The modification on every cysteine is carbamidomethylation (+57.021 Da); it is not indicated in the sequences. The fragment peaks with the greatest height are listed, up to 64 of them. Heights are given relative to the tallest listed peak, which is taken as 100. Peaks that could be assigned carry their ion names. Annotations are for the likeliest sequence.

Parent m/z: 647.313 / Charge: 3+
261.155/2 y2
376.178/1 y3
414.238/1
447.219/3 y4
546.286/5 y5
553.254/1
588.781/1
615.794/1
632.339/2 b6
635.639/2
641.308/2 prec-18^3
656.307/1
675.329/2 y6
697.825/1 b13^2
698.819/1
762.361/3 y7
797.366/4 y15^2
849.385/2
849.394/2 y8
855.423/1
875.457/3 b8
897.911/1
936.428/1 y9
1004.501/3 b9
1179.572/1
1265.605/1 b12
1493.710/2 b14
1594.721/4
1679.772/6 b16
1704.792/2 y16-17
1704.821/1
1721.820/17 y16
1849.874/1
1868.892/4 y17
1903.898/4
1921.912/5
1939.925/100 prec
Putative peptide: AFKDGLKDESSSEVADNK (near certain, 99%)
PTMs: none | Intensity explained: 84% | Bond coverage: 13 of 17 | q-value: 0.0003 | Species: Caulobacter vibrioides | Stretches of unproven order: D4-L6, K7-D8, N17-K18

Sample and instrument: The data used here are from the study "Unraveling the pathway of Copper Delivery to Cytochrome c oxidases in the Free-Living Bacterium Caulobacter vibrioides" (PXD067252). Sample from Caulobacter vibrioides NA1000. Proteins were proteolysed with trypsin. Instrument for these spectra: timsTOF Pro.